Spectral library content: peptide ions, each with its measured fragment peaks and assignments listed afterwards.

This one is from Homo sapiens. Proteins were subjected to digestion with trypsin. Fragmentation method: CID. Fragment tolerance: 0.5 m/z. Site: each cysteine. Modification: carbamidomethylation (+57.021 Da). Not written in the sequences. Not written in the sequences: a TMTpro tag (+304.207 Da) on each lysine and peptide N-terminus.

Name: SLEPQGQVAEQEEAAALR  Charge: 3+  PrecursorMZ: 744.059
-----
1) (288.23, 139) [y2+]
2) (359.29, 235) [y3+]
3) (360.29, 74) [y3+ 13C]
4) (411.26, 130)
5) (430.30, 243) [y4+]
6) (488.29, 83)
7) (501.37, 157) [y5+]
8) (505.26, 98) [b2+]
9) (522.85, 149)
10) (523.33, 64)
11) (548.39, 61)
12) (572.38, 738) [b8++]
13) (572.92, 383)
14) (607.82, 148) [b9++]
15) (608.33, 105)
16) (630.37, 100) [y6+]
17) (634.40, 663) [b3+]
18) (635.34, 192) [b3+ 13C]
19) (679.41, 102)
20) (682.77, 69)
21) (683.37, 89)
22) (684.42, 83)
23) (700.38, 116)
24) (701.44, 158)
25) (708.35, 101)
26) (710.29, 59)
27) (711.37, 66)
28) (712.37, 103)
29) (722.44, 150)
30) (722.97, 455)
31) (726.46, 999)
32) (727.42, 304)
33) (735.35, 140)
34) (735.87, 102)
35) (759.42, 110) [y7+]
36) (798.90, 81)
37) (799.40, 104) [y15++]
38) (800.91, 109) [b12++]
39) (801.37, 107)
40) (859.50, 93) [b5+]
41) (865.45, 73) [b13++]
42) (865.95, 94)
43) (887.51, 122) [y8+]
44) (888.50, 72)
45) (900.92, 165) [b14++]
46) (901.49, 278)
47) (936.51, 279) [b15++]
48) (936.97, 324)
49) (937.55, 177)
50) (971.96, 154)
51) (972.48, 261) [b16++]
52) (973.05, 142)
53) (977.54, 78)
54) (1016.55, 160) [y9+]
55) (1017.54, 135)
56) (1028.52, 116) [b17++]
57) (1029.01, 167)
58) (1029.50, 113)
59) (1044.65, 101) [b7+]
60) (1045.61, 69) [b7+ 13C]
61) (1087.57, 356) [y10+]
62) (1088.57, 212) [y10+ 13C]
63) (1143.67, 88) [b8+]
64) (1214.76, 73) [b9+]
-----
Estimated probability: 0.99

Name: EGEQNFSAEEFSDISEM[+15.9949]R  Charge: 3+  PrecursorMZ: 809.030
-----
1) (322.12, 112) [y2+]
2) (434.16, 105) [y3-NH3+ or b1+]
3) (451.26, 251) [y3+]
4) (474.20, 131)
5) (475.27, 125)
6) (505.26, 243)
7) (538.23, 975) [y4+]
8) (539.28, 314) [y4+ 13C]
9) (539.67, 110)
10) (540.29, 124)
11) (549.26, 114)
12) (575.23, 145)
13) (589.31, 119)
14) (590.39, 177)
15) (619.41, 162)
16) (620.38, 181) [b3+]
17) (648.78, 203) [b9++]
18) (649.25, 161)
19) (651.36, 163) [y5+]
20) (652.19, 129)
21) (713.27, 310)
22) (713.80, 377) [b10++]
23) (714.53, 143)
24) (741.11, 107)
25) (748.37, 197) [b4+]
26) (749.36, 128)
27) (766.32, 458) [y6+]
28) (767.35, 182) [y6+ 13C]
29) (777.39, 209)
30) (777.84, 451) [b11-H2O++]
31) (778.34, 215)
32) (783.36, 114)
33) (786.81, 228) [b11++]
34) (787.33, 256)
35) (787.77, 180)
36) (788.35, 155)
37) (791.44, 999)
38) (792.31, 398)
39) (793.09, 214)
40) (797.49, 264)
41) (800.36, 257)
42) (853.37, 325) [y7+]
43) (854.37, 209) [y7+ 13C]
44) (862.48, 240) [b5+]
45) (866.34, 105)
46) (878.46, 128)
47) (887.83, 138) [b13++]
48) (888.36, 158)
49) (944.43, 238) [b14++]
50) (944.95, 368)
51) (966.57, 106)
52) (988.55, 284)
53) (998.41, 124)
54) (998.84, 322)
55) (1000.48, 323) [y8+]
56) (1001.42, 188) [y8+ 13C]
57) (1009.51, 356) [b6+]
58) (1010.55, 306)
59) (1096.60, 132) [b7+]
60) (1097.56, 146)
61) (1167.60, 216) [b8+]
62) (1168.54, 160) [b8+ 13C]
63) (1296.64, 171) [b9+]
64) (1297.58, 128) [b9+ 13C]
-----
Estimated probability: 0.99